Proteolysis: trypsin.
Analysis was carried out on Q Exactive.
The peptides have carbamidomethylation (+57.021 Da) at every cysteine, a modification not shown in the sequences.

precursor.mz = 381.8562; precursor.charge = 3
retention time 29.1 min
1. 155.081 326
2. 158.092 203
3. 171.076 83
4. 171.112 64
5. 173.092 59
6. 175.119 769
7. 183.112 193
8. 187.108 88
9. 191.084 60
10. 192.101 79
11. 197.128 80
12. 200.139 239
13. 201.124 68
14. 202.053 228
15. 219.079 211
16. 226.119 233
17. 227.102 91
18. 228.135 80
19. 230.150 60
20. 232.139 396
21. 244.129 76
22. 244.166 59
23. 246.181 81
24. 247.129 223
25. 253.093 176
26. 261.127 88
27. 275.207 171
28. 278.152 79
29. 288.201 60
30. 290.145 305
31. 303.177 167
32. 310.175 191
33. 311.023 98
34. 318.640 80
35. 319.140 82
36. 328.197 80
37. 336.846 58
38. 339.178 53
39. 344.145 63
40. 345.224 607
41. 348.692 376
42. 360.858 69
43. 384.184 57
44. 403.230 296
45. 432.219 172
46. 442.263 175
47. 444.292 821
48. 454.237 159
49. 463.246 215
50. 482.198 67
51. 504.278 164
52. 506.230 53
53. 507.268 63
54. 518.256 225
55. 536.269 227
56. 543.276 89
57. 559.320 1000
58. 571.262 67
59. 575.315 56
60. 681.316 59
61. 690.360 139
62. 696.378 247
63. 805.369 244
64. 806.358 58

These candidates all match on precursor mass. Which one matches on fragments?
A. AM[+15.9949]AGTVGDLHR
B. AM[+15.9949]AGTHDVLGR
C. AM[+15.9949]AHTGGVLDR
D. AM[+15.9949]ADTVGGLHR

B, namely AM[+15.9949]AGTHDVLGR.

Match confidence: 0.99
Peak identities: y1 at 175.119; y2 at 232.139; y3 at 345.224; y4 at 444.292; y5 at 559.320; y6 at 696.378; y6 2+ at 348.692; y9 2+ at 463.246; b2 at 219.079; y1-NH3 at 158.092; y3-NH3 at 328.197; y9-H2O 2+ at 454.237; b2-CH4SO at 155.081; b3-CH4SO at 226.119; b5-CH4SO at 384.184; a2 at 191.084; int. LG at 171.112; int. HD at 253.093